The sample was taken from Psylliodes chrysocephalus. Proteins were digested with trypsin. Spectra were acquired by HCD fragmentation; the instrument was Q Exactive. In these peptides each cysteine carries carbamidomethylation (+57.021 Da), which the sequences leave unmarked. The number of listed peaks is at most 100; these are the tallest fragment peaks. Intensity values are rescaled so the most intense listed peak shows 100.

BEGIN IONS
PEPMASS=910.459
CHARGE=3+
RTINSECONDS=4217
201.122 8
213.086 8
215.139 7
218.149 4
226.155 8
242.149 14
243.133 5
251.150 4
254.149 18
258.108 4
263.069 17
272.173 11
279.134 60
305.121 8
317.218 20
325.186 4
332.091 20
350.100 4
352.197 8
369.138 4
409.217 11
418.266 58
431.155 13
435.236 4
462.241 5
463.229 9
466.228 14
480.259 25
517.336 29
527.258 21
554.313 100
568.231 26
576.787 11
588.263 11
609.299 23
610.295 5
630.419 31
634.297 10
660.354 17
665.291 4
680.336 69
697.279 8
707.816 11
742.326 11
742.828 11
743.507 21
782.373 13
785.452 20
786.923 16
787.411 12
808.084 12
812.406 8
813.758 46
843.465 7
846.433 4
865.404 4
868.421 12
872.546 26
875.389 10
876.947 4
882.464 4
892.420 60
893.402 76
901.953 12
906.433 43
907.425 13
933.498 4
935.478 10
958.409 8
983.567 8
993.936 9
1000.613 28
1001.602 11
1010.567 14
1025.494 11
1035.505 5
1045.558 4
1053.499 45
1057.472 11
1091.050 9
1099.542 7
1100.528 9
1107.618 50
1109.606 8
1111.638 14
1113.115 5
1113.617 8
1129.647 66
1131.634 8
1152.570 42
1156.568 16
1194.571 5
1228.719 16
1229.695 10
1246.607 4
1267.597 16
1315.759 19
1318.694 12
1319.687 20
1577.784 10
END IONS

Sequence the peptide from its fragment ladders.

At charge 3+, a precursor m/z of 910.459 gives a neutral mass of 2728.355 Da.

y ladder, read from the C-terminal end, beginning with water plus a proton (19.018):
y(n) 317.218: +298.200 = a gap, not read here
y(n) 418.266: +101.048 = T
y(n) 517.336: +99.070 = V
y(n) 630.419: +113.083 = L/I
y(n) 743.507: +113.088 = L/I
y(n) 872.546: +129.039 = E
y(n) 1000.613: +128.067 = Q
y(n) 1129.647: +129.034 = E
y(n) 1228.719: +99.072 = V
y(n) 1315.759: +87.040 = S
Final y -> MH+: 1413.60 = a gap, not read here

Beginning at a proton (1.007), read the b ions from the N-terminus:
b(n) 409.217: +408.210 = a gap, not read here
b(n) 480.259: +71.042 = A
b(n) 609.299: +129.040 = E
b(n) 680.336: +71.037 = A
b(n) 906.433: +226.097 = a gap (could be E + P, in either order)
b(n) 1053.499: +147.066 = F
b(n) 1152.570: +99.071 = V
b(n) 1267.597: +115.027 = D

b 1267.597 plus y 1315.759 differs from the neutral mass plus two protons by 147.01 = M(+15.99)

Partial sequence: <408.210>AEA<226.097>FVDM[Oxidation]SVEQELLVT<298.200>. Mass does not tell L from I, so L stands for either.

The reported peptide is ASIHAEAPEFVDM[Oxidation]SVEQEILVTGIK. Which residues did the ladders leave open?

ASIH weighs 408.212, for the gap of 408.210.
PE weighs 226.095, for the gap of 226.097.
GIK weighs 298.200, for the gap of 298.200.
The whole peptide comes to 2728.363 Da, against 2728.355 measured.

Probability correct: 99%
Ions assigned: y4-17^2 at 201.122; int. EI-28 at 215.139; int. EI at 243.133; int. IH at 251.150; b3-18 at 254.149; int. EQ at 258.108; int. DM[Oxidation] at 263.069; y3 at 317.218; int. DM[Oxidation]S-18 at 332.091; int. DM[Oxidation]S at 350.100; b4 at 409.217; y4 at 418.266; b5-18 at 462.241; b5 at 480.259; y5 at 517.336; b10^2 at 527.258; b11^2 at 576.787; int. PEFVD at 588.263; b6 at 609.299; y6 at 630.419; b12^2 at 634.297; b7 at 680.336; b13^2 at 707.816; b14-18^2 at 742.326; b14-18^2+i at 742.828; y7 at 743.507; b16^2 at 865.404; y8 at 872.546; b9 at 906.433; y9-17 at 983.567; b18^2 at 993.936; y9 at 1000.613; b10-18 at 1035.505; b10 at 1053.499; y10-18 at 1111.638; y10 at 1129.647; b11 at 1152.570; b21^2 at 1156.568; y11 at 1228.719; b12 at 1267.597; y12 at 1315.759